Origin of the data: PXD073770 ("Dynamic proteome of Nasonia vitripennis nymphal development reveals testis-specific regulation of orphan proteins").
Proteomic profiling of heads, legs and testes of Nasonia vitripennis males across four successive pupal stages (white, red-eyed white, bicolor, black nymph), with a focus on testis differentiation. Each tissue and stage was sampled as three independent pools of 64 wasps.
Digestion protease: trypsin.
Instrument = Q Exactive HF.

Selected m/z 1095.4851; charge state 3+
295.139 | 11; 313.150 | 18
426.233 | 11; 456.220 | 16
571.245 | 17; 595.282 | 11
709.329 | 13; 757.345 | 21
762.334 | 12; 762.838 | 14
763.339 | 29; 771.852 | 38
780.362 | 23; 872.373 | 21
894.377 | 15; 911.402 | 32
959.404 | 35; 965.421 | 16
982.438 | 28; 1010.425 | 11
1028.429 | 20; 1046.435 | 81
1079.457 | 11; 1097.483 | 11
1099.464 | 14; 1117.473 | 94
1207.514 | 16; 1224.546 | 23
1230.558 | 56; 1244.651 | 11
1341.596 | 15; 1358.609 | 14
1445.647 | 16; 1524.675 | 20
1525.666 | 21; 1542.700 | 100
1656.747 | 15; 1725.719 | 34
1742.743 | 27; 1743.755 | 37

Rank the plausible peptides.
QSHELNAMANQSTESNPSQLASSDSVDHTQA
Reliability: very strong

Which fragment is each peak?
295.139 [int. PSQ-H2O]; 313.150 [int. PSQ]; 426.233 [int. PSQL]; 456.220 [y(4)]; 571.245 [y(5)]; 595.282 [b(5)]; 709.329 [b(6)]; 757.345 [y(7)]; 762.334 [b(14)-H2O++]; 762.838 [b(14)-H2O++ isotope]; 763.339 [b(7)-NH3]; 771.852 [y(15)++]; 780.362 [b(7)]; 872.373 [y(8)]; 894.377 [b(8)-NH3]; 911.402 [b(8)]; 959.404 [y(9)]; 965.421 [b(9)-NH3]; 982.438 [b(9)]; 1028.429 [y(10)-H2O]; 1046.435 [y(10)]; 1079.457 [b(10)-NH3]; 1099.464 [y(11)-H2O]; 1117.473 [y(11)]; 1207.514 [b(11)-NH3]; 1224.546 [b(11)]; 1230.558 [y(12)]; 1341.596 [y(13)-NH3]; 1358.609 [y(13)]; 1445.647 [y(14)]; 1525.666 [y(15)-NH3]; 1542.700 [y(15)]; 1656.747 [y(16)]; 1725.719 [b(16)-NH3]; 1742.743 [b(16)]; 1743.755 [b(16) isotope]